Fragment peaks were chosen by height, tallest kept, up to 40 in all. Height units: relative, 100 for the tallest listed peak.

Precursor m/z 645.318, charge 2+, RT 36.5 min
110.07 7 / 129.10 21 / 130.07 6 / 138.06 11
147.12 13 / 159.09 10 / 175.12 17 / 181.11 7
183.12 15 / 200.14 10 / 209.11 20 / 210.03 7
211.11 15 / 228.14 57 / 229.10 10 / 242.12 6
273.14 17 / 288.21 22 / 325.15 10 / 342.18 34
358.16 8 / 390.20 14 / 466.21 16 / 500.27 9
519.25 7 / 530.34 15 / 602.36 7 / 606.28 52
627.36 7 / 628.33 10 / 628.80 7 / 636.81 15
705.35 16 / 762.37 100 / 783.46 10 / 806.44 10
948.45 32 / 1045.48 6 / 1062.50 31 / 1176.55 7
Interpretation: LNNWGVSENEK
Match confidence: 0.99
Not ruled out: none in contention
Modifications: none | Formula: C55H84N16O20 | Calculated monoisotopic mass: 1288.6048 Da | Share of listed intensity explained: 69% | Bond coverage: 8 of 10 | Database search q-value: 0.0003 | Protein match: Xaa-Pro dipeptidyl-peptidase (KII88_07125, A0AB35G0V8) | Organism: Leuconostoc gelidum | Neutral mass: 1288.621 Da | Residues whose order the peaks leave open: L1-N2, N9-E10
Ions assigned:
ion	m/z
y1-H2O	129.10
y1	147.12
imm. W	159.09
a2	200.14
b2-NH3	211.11
b2	228.14
int. NN	229.10
b3-NH3	325.15
b3	342.18
int. NWG	358.16
y3	390.20
y8-NH3 2+	466.21
y4	519.25
y5	606.28
p-NH3 2+	636.81
y6	705.35
y7	762.37
y8	948.45
y9-NH3	1045.48
y9	1062.50

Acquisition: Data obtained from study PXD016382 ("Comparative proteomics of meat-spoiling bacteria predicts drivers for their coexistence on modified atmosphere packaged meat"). Digestion protease: trypsin. Spectra were acquired by HCD fragmentation; the instrument was Q Exactive HF-X.